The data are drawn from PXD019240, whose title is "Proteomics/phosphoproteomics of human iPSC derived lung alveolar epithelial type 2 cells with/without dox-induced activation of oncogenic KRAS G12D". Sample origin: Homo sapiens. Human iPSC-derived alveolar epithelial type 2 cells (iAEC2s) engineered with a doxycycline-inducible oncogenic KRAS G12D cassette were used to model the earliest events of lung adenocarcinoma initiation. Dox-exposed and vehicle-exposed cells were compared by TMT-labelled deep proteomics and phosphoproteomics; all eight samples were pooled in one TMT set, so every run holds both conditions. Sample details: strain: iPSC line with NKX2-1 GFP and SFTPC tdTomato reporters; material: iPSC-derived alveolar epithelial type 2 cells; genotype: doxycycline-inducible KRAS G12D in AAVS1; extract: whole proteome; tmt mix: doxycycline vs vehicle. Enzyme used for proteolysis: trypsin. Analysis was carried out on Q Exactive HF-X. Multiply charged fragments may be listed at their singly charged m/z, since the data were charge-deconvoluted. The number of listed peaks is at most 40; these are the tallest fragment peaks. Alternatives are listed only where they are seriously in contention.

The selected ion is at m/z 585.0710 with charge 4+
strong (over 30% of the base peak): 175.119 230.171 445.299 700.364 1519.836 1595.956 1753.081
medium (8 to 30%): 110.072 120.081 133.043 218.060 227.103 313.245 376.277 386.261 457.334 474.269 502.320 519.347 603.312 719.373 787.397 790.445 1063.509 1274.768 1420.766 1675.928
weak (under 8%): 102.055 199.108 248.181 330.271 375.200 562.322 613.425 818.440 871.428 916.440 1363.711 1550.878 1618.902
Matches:
* SK[+229.1629]GC[+57.0215]GVVK[+229.1629]FESPEVAER (99%)
Calculated mass: 2336.2564 Da | Mass error: -0.6 ppm | Matched intensity: 70% | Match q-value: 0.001 | Protein: Heterogeneous nuclear ribonucleoprotein M (HNRNPM, P52272) | Residues: 691-707 | Species: Homo sapiens | Neutral mass: 2336.255 Da | Order not fixed by the main ion series: S1-K2, A15-E16
Assignments:
imm. E	102.055
imm. F	120.081
imm. C(cam)	133.043
y1	175.119
int PE-CO	199.108
int GC[+57.0215]	218.060
int PE	227.103
intact tag	230.171
y3	375.200
b2	445.299
int VK[+229.1629]	457.334
y4	474.269
b3	502.320
y5	603.312
int GVVK[+229.1629]	613.425
y6	700.364
b5	719.373
y7	787.397
a6	790.445
b6	818.440
y8	916.440
y9	1063.509
b8	1274.768
y10	1420.766
y11	1519.836
b10	1550.878
y12	1618.902
y13	1675.928